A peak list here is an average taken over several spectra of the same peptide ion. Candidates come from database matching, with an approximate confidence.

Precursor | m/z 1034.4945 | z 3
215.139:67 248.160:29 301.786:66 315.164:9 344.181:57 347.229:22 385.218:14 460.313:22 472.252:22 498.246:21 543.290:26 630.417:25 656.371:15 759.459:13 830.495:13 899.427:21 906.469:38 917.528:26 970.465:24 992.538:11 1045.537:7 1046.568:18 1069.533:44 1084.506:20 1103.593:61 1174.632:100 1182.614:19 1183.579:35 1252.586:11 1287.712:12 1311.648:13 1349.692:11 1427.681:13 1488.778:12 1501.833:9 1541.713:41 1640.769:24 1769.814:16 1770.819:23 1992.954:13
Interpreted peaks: {"y2 +TK": 248.160, "y3 +H": 385.218, "y4 +S": 472.252, "y5 +A": 543.290, "y6 +I": 656.371, "y8 +SY": 906.469, "y9 +Y": 1069.533, "y10 +L": 1182.614, "y11 +E": 1311.648, "y13 +DD": 1541.713, "y14 +V": 1640.769, "y15 +E": 1769.814, "b23^2": 1427.681, "int TIE": 344.181, "y15 13C": 1770.819}
Possible peptides:
- T[Phospho]PHWIKM[Oxidation]KTIEVDDELYSYIASHTK, 80%
- T[Phospho]PHW[Oxidation]IKMKTIEVDDELYSYIASHTK, 15%
These differ only in where the modification sits.

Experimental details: The sample analysed here came from Escherichia coli. MS/MS fragmentation: HCD.